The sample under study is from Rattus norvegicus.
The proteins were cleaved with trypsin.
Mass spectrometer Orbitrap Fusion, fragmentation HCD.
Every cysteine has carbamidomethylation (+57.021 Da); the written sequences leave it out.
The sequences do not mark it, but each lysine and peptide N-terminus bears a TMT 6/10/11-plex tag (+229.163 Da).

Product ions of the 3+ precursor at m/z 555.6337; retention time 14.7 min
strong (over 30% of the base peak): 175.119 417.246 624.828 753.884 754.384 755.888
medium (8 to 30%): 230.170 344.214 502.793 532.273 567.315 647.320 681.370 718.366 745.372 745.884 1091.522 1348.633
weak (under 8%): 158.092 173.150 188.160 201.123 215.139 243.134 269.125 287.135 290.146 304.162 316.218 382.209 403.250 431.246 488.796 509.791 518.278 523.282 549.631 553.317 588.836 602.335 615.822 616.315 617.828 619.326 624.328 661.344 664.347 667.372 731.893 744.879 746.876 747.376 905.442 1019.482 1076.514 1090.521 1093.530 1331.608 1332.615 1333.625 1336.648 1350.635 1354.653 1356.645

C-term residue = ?
That is arginine (R).

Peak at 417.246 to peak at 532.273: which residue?
Subtraction gives 115.027, which matches the residue mass of aspartate (D) (115.027).

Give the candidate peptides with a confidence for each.
NSSEKEDLER
How sure: confident, 99%

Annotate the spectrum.
175.119 y1, 304.162 y2, 417.246 y3, 532.273 y4, 509.791 y6^2, 617.828 y8^2, 661.344 y9^2, 344.214 b1, 431.246 b2, 518.278 b3, 647.320 b4, 502.793 b5^2, 567.315 b6^2, 624.828 b7^2, 681.370 b8^2, 745.884 b9^2, 158.092 y1-17, 287.135 y2-17, 615.822 b7-18^2, 616.315 b7-17^2, 316.218 a1, 403.250 a2, 619.326 a4, 549.631 parent-18^3, 215.139 int LE-28, 243.134 int LE, 602.335 int KED, 230.170 tag ion